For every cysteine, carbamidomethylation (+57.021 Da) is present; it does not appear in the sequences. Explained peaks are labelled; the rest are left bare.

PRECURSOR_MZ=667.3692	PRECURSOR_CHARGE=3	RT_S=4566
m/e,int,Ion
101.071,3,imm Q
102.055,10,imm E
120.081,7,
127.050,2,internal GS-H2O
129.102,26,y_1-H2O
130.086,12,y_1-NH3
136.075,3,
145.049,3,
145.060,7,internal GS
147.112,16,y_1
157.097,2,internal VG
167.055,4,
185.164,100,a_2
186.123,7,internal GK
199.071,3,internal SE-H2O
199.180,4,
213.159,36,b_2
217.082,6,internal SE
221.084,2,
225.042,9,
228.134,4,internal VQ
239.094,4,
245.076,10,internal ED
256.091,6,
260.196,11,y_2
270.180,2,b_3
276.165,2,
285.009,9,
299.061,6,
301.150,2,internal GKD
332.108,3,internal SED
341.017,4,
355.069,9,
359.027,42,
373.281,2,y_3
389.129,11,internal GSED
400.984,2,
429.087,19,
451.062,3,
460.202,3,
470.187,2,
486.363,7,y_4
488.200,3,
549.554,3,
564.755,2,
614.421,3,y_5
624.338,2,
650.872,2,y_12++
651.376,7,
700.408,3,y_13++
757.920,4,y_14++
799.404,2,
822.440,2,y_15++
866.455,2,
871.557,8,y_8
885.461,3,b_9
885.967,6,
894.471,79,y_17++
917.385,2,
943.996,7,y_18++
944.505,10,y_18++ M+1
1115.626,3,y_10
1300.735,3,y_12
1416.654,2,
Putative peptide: LVGSEDVGKDEGTVQLLIK
Estimated confidence: 99%
Formula: C87H150N22O31; Mass error: +1.0 ppm; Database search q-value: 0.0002

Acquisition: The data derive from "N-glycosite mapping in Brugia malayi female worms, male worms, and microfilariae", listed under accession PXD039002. Sample species: Brugia malayi. Sample conditions: material: whole worms; time: adult female; treatment: PNGase F deglycosylation in 18O water; extract: total tryptic peptides (no enrichment). Digested with trypsin. The peptide ions were fragmented by HCD; the mass spectrometer was Q Exactive.